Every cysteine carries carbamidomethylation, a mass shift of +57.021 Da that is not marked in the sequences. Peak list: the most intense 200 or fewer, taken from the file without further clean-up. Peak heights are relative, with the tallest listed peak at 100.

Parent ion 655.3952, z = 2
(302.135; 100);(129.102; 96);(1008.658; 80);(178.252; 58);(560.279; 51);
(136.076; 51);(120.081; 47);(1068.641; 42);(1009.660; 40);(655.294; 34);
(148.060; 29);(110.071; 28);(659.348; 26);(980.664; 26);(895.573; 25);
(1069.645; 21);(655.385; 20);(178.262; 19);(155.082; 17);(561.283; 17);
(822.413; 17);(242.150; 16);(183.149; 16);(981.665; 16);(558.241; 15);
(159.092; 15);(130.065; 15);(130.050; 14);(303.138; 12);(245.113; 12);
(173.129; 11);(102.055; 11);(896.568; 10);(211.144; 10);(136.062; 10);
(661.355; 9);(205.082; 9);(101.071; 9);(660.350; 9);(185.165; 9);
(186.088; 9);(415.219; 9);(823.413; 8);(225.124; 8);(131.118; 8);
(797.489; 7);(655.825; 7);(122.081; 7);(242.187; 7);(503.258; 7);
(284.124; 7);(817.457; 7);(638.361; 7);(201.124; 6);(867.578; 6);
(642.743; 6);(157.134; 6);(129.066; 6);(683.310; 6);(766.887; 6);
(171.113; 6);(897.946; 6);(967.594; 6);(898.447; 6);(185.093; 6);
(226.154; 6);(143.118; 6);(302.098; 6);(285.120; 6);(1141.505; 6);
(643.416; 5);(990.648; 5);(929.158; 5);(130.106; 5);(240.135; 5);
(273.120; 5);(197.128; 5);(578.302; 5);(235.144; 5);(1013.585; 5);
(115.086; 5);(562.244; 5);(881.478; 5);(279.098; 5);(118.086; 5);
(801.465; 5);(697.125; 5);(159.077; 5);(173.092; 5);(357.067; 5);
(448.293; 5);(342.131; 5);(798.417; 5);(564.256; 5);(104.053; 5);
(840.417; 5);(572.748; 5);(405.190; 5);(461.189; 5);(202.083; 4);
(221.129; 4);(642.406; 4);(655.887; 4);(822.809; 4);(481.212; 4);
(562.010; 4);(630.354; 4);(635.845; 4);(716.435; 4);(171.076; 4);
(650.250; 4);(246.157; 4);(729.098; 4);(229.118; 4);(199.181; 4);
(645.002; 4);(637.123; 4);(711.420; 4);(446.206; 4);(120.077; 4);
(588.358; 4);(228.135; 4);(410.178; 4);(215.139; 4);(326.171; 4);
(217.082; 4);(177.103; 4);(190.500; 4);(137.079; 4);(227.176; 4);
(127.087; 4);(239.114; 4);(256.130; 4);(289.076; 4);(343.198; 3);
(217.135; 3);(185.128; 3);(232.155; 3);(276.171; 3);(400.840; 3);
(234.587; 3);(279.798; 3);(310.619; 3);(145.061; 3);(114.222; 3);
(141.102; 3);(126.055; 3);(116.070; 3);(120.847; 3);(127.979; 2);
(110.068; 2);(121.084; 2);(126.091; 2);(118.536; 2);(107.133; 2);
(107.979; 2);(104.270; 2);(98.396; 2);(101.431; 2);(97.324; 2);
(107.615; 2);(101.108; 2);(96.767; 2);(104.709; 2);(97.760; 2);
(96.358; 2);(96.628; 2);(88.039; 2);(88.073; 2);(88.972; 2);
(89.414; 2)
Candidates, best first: {"IQTAVRLLLPGE": 0.99}
Modified residues: none
Calculated monoisotopic mass: 1308.7765 Da
Intensity explained: 31%
Bond coverage: 7 of 11
Matched peaks: y3 at 302.135; b9 at 1008.658; y10 at 1068.641; b9 isotope at 1009.660; y1 at 148.060; a9 at 980.664; b8 at 895.573; y10 isotope at 1069.645; b2 at 242.150; a9 isotope at 981.665; y1-18 at 130.050; y3 isotope at 303.138; immonium E at 102.055; y2 at 205.082; immonium Q at 101.071; y4 at 415.219; b2-17 at 225.124; y7 at 797.489; y3-18 at 284.124; a8 at 867.578; y9 at 967.594; b9-18 at 990.648; b8^2 at 448.293; b3-17 at 326.171; b3 at 343.198

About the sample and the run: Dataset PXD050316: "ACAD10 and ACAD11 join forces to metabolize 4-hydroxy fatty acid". The sample was taken from Homo sapiens. Recorded for this sample: material: cell lysate affinity pull-down; extract: anti-HA pull-down. Protease: Glu-C. Spectra were recorded on Orbitrap Fusion Lumos using HCD fragmentation.